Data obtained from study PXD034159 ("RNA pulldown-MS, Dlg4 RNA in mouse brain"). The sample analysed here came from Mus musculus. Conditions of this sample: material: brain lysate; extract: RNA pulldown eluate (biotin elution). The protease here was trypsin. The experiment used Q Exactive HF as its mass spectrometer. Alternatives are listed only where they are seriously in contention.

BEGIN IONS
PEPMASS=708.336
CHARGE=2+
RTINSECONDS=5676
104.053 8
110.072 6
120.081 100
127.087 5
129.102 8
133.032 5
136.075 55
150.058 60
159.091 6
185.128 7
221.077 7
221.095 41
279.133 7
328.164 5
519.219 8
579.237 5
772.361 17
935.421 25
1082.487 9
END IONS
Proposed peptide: (pyro)-QIQQMQKPETAM
ID confidence: probable
Could also be: none in contention
PTMs: cyclisation to pyroglutamate on the N-terminus
Calculated mass: 1414.6585 Da
Cleavages seen: 3 of 11
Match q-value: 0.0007
Protein: Protein FAM81A (Fam81a, Q3UXZ6)
Species: Mus musculus
Neutral mass: 1414.657 Da
Annotated peaks: y1 = 150.058, y2 = 221.095, y8 = 935.421, M immonium = 104.053